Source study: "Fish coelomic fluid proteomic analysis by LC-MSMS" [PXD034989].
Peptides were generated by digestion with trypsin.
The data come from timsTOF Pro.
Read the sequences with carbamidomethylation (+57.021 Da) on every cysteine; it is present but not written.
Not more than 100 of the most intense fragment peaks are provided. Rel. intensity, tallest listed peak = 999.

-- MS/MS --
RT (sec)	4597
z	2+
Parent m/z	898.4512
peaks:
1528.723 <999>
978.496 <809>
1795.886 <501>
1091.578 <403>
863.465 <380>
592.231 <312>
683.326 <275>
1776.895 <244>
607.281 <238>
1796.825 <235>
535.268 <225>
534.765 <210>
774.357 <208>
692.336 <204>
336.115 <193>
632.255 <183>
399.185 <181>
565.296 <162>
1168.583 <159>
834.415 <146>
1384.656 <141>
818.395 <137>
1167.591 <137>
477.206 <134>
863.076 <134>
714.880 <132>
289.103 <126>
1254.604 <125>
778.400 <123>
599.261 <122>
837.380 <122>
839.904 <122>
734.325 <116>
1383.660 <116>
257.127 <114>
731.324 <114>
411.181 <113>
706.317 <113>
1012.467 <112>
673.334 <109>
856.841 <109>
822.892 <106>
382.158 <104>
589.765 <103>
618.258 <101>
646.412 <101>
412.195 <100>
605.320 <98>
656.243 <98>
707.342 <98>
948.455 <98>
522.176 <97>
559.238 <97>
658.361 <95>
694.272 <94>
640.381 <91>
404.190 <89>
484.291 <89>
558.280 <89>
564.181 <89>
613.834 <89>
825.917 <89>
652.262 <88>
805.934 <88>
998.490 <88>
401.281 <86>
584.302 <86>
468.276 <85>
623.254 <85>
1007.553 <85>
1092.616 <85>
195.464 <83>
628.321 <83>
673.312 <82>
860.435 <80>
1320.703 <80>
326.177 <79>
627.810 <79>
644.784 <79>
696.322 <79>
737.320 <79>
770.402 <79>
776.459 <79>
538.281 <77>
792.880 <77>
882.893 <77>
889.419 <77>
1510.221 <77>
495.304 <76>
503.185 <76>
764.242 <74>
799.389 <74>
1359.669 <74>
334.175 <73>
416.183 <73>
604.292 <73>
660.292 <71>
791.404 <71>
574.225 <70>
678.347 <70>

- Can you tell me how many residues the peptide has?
  Residues: 16.

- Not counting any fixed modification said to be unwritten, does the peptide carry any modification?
  No modification to report.

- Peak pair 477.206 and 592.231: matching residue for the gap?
  It works out to 115.025, which fits aspartate (D) (residue mass 115.027).

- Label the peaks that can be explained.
  401.281	y3+
863.465	y7+
978.496	y8+
1091.578	y9+
770.402	y13++
834.415	y14++
257.127	b3+
477.206	b5+
592.231	b6+
818.395	b8+
1359.669	y12-NH3+
825.917	y14-NH3++
574.225	b6-H2O+
1795.886	p+
336.115	internal YGD

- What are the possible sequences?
    GAQYGDLIDSNNFIIR, confident